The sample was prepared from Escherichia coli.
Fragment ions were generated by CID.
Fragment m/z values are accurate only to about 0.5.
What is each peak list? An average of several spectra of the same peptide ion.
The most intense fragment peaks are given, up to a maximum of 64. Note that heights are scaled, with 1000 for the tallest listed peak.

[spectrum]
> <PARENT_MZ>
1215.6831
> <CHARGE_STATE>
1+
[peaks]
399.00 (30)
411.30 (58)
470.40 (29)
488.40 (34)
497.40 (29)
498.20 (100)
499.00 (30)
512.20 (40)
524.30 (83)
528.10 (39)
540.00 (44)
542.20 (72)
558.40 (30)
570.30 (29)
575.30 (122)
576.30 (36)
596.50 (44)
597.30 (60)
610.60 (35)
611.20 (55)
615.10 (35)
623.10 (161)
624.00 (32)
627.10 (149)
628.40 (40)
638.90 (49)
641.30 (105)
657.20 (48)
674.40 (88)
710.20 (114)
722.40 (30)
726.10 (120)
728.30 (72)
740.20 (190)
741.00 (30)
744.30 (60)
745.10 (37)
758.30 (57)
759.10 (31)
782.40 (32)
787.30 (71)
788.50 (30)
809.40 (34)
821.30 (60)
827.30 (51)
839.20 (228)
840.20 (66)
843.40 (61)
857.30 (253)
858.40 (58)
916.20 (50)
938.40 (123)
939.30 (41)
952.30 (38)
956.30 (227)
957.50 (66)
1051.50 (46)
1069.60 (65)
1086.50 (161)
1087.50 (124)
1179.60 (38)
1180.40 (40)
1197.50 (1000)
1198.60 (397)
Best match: EAVEIVSEVLK
Assignment confidence: firm, 99%
Other contenders: none found
Chemical formula: C54H94N12O19 | Monoisotopic mass: 1214.6758 Da | Intensity explained: 52% | Backbone bonds with an ion: 5 of 10 | Protein's organism: Escherichia coli | Residues the ladder does not order: A2-I5, S7-E8, L10-K11
Peaks accounted for: 1197.50 precursor-H2O, 857.30 b8, 839.20 b8-H2O, 956.30 b9, 1086.50 y10, 623.10 b6-H2O, 1087.50 y10 iso1, 938.40 b9-H2O, 575.30 y5, 710.20 b7-H2O, 641.30 b6, 674.40 y6, 524.30 b5-H2O, 840.20 b8-H2O iso1, 858.40 b8 iso1, 939.30 b9-H2O iso1, 576.30 y5 iso1, 624.00 b6-H2O iso1